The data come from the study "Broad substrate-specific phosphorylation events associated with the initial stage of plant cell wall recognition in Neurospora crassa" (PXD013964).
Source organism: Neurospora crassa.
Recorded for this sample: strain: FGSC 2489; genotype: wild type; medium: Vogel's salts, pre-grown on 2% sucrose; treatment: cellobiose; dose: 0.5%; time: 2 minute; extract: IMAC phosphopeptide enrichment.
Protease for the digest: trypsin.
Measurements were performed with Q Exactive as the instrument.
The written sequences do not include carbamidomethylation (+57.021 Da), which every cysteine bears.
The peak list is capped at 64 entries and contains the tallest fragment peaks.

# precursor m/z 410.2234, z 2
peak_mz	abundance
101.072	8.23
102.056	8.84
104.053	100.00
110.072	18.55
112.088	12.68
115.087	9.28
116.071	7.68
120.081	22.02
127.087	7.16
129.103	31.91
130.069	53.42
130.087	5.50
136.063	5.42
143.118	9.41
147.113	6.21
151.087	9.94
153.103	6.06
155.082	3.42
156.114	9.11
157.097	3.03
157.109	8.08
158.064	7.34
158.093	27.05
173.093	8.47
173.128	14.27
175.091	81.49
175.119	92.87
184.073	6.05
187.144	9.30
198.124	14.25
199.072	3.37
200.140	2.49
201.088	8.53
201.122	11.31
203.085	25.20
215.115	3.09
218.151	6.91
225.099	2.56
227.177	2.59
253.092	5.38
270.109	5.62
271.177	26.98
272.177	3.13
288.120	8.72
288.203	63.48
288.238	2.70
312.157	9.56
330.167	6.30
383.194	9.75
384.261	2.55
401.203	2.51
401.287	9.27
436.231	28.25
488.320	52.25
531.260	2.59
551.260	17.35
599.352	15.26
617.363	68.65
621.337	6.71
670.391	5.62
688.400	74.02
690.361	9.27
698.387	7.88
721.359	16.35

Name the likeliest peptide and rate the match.
MAESLLR, probability 0.99

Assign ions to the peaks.
104.053 imm(M), 175.119 y1, 175.091 a2, 688.400 y6, 617.363 y5, 288.203 y2, 488.320 y4, 158.093 y1-NH3, 271.177 y2-NH3, 203.085 b2, 599.352 y5-H2O, 173.128 internal SL-CO, 112.088 imm(R-NH3), 201.122 internal SL, 312.157 internal ESL-H2O, 401.287 y3, 102.056 imm(E), 288.120 internal AES, 201.088 internal AE, 173.093 internal AE-CO, 157.109 y1-H2O, 330.167 internal ESL, 670.391 y6-H2O, 270.109 internal AES-H2O, 227.177 internal LL, 384.261 y3-NH3, 401.203 internal AESL